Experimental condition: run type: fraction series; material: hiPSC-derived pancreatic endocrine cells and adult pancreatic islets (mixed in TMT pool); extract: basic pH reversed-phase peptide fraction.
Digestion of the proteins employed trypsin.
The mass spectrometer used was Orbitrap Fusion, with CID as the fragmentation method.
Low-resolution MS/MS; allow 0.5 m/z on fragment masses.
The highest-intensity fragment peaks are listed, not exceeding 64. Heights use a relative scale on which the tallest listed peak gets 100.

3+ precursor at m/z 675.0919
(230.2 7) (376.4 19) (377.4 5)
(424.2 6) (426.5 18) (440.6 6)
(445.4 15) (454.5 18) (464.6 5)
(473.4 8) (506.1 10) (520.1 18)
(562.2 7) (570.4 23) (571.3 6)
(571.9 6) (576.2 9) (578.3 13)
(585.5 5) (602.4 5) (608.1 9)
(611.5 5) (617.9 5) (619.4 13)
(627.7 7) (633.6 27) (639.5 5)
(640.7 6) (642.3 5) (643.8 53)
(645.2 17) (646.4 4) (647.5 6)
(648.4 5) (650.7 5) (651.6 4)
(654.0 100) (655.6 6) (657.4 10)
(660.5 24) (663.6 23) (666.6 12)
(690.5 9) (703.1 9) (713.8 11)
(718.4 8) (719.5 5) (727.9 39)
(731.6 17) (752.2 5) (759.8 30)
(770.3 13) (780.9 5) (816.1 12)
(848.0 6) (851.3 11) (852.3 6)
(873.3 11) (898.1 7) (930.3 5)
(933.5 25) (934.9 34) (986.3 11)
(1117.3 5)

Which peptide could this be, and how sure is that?
- [+229.1629]-YLLVYSQK[+229.1629]PPK[+229.1629] (confidence 99%)

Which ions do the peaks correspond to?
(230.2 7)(unassigned) (376.4 19)(y1) (377.4 5)(y1 13C)
(424.2 6)(unassigned) (426.5 18)(unassigned) (440.6 6)(unassigned)
(445.4 15)(unassigned) (454.5 18)(unassigned) (464.6 5)(unassigned)
(473.4 8)(y2) (506.1 10)(unassigned) (520.1 18)(unassigned)
(562.2 7)(unassigned) (570.4 23)(y3) (571.3 6)(y3 13C)
(571.9 6)(y6++) (576.2 9)(unassigned) (578.3 13)(unassigned)
(585.5 5)(unassigned) (602.4 5)(unassigned) (608.1 9)(unassigned)
(611.5 5)(unassigned) (617.9 5)(unassigned) (619.4 13)(b3)
(627.7 7)(unassigned) (633.6 27)(unassigned) (639.5 5)(unassigned)
(640.7 6)(unassigned) (642.3 5)(unassigned) (643.8 53)(unassigned)
(645.2 17)(unassigned) (646.4 4)(unassigned) (647.5 6)(unassigned)
(648.4 5)(unassigned) (650.7 5)(unassigned) (651.6 4)(unassigned)
(654.0 100)(unassigned) (655.6 6)(unassigned) (657.4 10)(unassigned)
(660.5 24)(unassigned) (663.6 23)(unassigned) (666.6 12)(unassigned)
(690.5 9)(a4) (703.1 9)(y8++) (713.8 11)(unassigned)
(718.4 8)(b4) (719.5 5)(unassigned) (727.9 39)(b8++)
(731.6 17)(unassigned) (752.2 5)(unassigned) (759.8 30)(y9++)
(770.3 13)(unassigned) (780.9 5)(unassigned) (816.1 12)(unassigned)
(848.0 6)(unassigned) (851.3 11)(unassigned) (852.3 6)(unassigned)
(873.3 11)(unassigned) (898.1 7)(unassigned) (930.3 5)(unassigned)
(933.5 25)(unassigned) (934.9 34)(unassigned) (986.3 11)(unassigned)
(1117.3 5)(unassigned)

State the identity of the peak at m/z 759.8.
You are looking at y9++ at m/z 759.8, which corresponds to the last 9 residues (LVYSQKPPK), charge 2+.

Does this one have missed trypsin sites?
No site was missed.

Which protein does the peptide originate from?
Protein mono-ADP-ribosyltransferase PARP16 (PARP16, Q8N5Y8), residues 267 to 277.

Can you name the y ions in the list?
y1, y2, y3, y6, y8 and y9.